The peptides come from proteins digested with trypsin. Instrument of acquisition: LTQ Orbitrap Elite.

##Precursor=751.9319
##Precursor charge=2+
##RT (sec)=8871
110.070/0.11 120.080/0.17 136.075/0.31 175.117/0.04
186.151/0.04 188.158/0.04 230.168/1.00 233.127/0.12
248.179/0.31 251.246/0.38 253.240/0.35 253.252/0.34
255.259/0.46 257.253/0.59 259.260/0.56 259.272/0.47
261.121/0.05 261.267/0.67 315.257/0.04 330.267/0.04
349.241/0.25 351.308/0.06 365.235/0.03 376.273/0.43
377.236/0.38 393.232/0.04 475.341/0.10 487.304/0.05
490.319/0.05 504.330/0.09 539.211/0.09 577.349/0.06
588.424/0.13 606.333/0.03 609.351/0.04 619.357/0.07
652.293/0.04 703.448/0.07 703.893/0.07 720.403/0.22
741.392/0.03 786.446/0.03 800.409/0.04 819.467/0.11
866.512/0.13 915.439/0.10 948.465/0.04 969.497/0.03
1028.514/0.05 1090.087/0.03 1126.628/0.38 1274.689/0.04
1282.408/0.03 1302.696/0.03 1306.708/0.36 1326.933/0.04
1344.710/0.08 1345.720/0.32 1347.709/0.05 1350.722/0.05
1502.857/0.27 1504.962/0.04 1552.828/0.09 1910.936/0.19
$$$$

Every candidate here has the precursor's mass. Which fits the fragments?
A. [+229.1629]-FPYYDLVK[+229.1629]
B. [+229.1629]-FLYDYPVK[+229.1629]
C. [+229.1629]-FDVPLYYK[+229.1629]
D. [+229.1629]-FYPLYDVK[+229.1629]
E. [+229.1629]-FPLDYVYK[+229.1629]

[+229.1629]-FPYYDLVK[+229.1629], candidate A. Series b and y, matched ions: 10 for A, 6 for B, 3 for C, 6 for D and 3 for E.

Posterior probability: 0.99
Fragment assignments: y1 = 376.273 | y2 = 475.341 | y3 = 588.424 | y4 = 703.448 | y5 = 866.512 | y7 = 1126.628 | b1 = 377.236 | b4 = 800.409 | b5 = 915.439 | b6 = 1028.514 | a1 = 349.241 | a3 = 609.351 | precursor = 1502.857 | int. PYYD = 539.211 | int. PYYDL = 652.293 | Imm-F = 120.080 | Imm-Y = 136.075 | whole tag = 230.168